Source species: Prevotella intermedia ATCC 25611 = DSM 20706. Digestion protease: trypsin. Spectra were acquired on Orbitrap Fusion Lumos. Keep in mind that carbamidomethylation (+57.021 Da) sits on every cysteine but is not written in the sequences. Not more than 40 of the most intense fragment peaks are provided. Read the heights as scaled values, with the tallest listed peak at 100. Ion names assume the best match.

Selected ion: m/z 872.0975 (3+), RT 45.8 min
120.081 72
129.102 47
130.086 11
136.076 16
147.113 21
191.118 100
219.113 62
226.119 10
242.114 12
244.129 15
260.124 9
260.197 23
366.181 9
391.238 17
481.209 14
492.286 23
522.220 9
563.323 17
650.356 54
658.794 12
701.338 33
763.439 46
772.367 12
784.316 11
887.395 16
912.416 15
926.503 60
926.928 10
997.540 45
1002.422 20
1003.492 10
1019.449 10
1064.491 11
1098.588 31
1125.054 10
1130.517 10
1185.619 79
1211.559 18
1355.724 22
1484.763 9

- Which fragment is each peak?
  147.113 is y1 +K, 260.197 is y2 +L, 391.238 is y3 +M, 492.286 is y4 +T, 563.323 is y5 +A, 650.356 is y6 +S, 763.439 is y7 +I, 926.503 is y8 +Y, 997.540 is y9 +A, 1098.588 is y10 +T, 1185.619 is y11 +S, 1355.724 is y13 +GI, 1484.763 is y14 +E, 1003.492 is y18^2, 1125.054 is y20^2 +DK, 219.113 is b2 +AF, 366.181 is b3 +F, 481.209 is b4 +D, 772.367 is b6 +KY, 887.395 is b7 +D, 1002.422 is b8 +D, 1130.517 is b9 +K, 658.794 is b11^2 +EG, 129.102 is y1-H2O, 130.086 is y1-NH3, 191.118 is a2, 242.114 is int. STA-H2O, 244.129 is int. DK, 260.124 is int. STA, 522.220 is int. DKYD, 120.081 is imm F, 136.076 is imm Y

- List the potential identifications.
  AFFDKYDDKEGISTAYISATMLK
Chance of being right: 0.99

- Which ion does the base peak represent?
  The peak at m/z 191.118 belongs to a2, i.e. the first 2 residues (AF), charge 1+, minus CO.

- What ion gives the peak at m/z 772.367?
  You are looking at b6 at m/z 772.367, which corresponds to the first 6 residues (AFFDKY), charge 1+.